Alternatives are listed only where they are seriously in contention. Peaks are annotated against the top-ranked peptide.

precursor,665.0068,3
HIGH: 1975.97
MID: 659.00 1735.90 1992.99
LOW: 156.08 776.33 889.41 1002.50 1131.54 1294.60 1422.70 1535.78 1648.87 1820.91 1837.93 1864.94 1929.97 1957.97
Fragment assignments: 1992.99 is precursor, 1735.90 is y14, 659.00 is precursor-H2O 3+, 1820.91 is b15-NH3, 1535.78 is y12, 1422.70 is y11, 1837.93 is b15, 1294.60 is y10, 1864.94 is y15, 776.33 is y6, 1648.87 is y13, 1002.50 is y8, 889.41 is y7, 156.08 is y1, 1131.54 is y9
Proposed sequence: QESIIKYELLYREGDH 0.99
Formula: C89H137N23O29
Theoretical neutral mass: 1991.9953 Da
Explained intensity: 44%
Cleavages seen: 11 of 15
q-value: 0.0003
Protein: protein-tyrosine-phosphatase (PTPRS, E1BIU8)
Organism: Bos taurus
Precursor neutral mass: 1991.999 Da
Order not shown by the fragments: Y11-D15

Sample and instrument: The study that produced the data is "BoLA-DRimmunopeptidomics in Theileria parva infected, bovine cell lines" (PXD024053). Biological source: Bos taurus. Cell lysis, BoLA-I depletion then BoLA-DR immunoaffinity capture (ILA-21), acid elution, RP-HPLC fractionation with odd/even pooling; nanoLC-MS/MS on PepMap C18, HCD top20 on Orbitrap Fusion Lumos or Q Exactive HF-X. No protease was added before measurement.